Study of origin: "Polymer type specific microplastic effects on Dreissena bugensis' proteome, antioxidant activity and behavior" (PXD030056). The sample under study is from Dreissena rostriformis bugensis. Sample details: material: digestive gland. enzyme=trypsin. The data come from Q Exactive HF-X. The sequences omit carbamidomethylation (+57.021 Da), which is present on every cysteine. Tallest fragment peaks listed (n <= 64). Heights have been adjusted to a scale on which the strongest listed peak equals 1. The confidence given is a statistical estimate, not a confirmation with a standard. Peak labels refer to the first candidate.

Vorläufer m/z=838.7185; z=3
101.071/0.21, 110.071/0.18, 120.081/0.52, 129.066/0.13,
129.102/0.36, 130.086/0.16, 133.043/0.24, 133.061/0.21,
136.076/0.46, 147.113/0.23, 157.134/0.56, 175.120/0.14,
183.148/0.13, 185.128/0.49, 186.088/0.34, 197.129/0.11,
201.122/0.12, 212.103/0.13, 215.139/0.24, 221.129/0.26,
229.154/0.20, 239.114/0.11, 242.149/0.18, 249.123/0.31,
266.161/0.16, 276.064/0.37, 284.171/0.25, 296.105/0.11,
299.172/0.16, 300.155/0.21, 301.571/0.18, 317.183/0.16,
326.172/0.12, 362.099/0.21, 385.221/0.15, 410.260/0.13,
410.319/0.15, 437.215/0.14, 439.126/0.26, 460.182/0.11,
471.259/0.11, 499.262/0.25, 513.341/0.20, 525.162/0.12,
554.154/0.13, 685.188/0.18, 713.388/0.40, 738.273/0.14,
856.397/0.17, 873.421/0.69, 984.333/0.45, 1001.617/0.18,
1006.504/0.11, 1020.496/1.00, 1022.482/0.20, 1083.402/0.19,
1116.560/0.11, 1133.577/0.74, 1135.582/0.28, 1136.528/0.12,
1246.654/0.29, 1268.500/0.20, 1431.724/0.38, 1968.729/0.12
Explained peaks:
147.113,y1+
284.171,y2+
385.221,y3+
499.262,y4+
713.388,y6+
873.421,y7+
437.215,y7++
1020.496,y8+
1133.577,y9+
1246.654,y10+
1431.724,y12+
185.128,b2+
300.155,b3+
460.182,b4+
738.273,b6+
984.333,b8+
1083.402,b9+
1268.500,b11+
129.102,y1-H2O+
130.086,y1-NH3+
266.161,y2-H2O+
856.397,y7-NH3+
1116.560,y9-NH3+
157.134,a2+
186.088,int. GQ
197.129,int. TL-H2O
215.139,int. TL
239.114,int. TH
242.149,int. QI
276.064,int. DC
299.172,int. GQI
362.099,int. DMD
439.126,int. DCY
525.162,int. YDMD
554.154,int. DCYD
101.071,Q immonium
110.071,H immonium
120.081,F immonium
133.043,C(cam) immonium
136.076,Y immonium
Best candidate: IADCYDMDVGQILFCTLNTHK
Probability correct: 99%
Alternatives: -
Mods: only the fixed ones; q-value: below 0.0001; Source protein: PDZ domain-containing protein (DPMN_082123, A0A9D3YA55); Measured neutral mass: 2513.134 Da; Residues whose order the peaks leave open: I1-A2, Y5-D6, M7-D8, G10-Q11, T16-L17